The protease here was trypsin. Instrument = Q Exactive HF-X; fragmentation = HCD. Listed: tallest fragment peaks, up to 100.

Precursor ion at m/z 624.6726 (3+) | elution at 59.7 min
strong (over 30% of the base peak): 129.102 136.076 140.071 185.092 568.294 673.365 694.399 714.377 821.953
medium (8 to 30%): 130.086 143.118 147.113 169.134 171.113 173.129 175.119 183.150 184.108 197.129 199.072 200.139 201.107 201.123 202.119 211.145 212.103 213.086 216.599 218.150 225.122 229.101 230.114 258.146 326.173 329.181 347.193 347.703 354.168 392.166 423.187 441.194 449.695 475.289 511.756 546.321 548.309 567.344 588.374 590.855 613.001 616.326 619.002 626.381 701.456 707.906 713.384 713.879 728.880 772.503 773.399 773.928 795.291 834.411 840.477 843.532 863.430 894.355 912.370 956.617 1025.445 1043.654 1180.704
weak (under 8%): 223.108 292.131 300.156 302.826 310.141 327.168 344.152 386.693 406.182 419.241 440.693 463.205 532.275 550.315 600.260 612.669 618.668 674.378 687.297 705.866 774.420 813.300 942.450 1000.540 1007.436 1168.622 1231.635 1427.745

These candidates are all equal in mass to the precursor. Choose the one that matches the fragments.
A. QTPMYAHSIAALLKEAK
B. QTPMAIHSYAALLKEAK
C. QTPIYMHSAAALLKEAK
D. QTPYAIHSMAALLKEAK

Final answer: A, QTPMYAHSIAALLKEAK. Totals of matched b and y ions: 17 for A, 12 for B, 11 for C and 11 for D.

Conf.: 0.99
Fragment matches: y1 at 147.113, y2 at 218.150, y3 at 347.193, y4 at 475.289, y5 at 588.374, y6 at 701.456, y7 at 772.503, y8 at 843.532, y9 at 956.617, y10 at 1043.654, y11 at 1180.704, y11²⁺ at 590.855, y12²⁺ at 626.381, y13²⁺ at 707.906, y15²⁺ at 821.953, y15³⁺ at 548.309, b2 at 230.114, b3 at 327.168, y1-H2O at 129.102, y1-NH3 at 130.086, y2-H2O at 200.139, y2-NH3 at 201.123, y3-H2O at 329.181, b2-H2O at 212.103, b2-NH3 at 213.086, b3-NH3 at 310.141, b7-H2O²⁺ at 406.182, b8-H2O²⁺ at 449.695, a2 at 202.119, prec-H2O³⁺ at 618.668, prec-NH3³⁺ at 619.002, int PMY at 392.166, int PMYA at 463.205, int PMYAH at 600.260, int PMYAHS at 687.297, imm(Y) at 136.076